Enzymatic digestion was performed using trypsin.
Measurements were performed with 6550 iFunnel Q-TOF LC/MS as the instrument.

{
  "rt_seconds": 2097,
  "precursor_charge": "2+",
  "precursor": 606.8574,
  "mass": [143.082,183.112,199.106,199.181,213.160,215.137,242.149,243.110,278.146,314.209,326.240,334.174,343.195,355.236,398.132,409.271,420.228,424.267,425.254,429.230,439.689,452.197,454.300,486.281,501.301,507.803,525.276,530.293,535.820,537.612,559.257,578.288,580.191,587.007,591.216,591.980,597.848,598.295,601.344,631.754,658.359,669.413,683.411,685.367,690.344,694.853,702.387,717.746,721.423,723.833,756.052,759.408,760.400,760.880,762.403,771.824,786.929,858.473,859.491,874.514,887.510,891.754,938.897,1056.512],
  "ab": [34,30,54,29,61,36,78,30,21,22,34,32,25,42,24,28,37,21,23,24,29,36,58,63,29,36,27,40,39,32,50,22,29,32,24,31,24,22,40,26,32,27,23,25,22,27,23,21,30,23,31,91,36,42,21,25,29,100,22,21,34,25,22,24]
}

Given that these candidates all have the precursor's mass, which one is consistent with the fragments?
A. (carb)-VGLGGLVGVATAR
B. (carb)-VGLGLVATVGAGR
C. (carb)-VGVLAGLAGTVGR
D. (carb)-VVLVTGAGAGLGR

D; (carb)-VVLVTGAGAGLGR.

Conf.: 85%
Assigned peaks:
y10	858.473
y9	759.408
b2	242.149
y11^2	486.281
b4	454.300
b3	355.236
y7	601.344
y12^2	535.820
b1	143.082
y8	658.359
precursor-18^2	597.848
b7	683.411
int LVT	314.209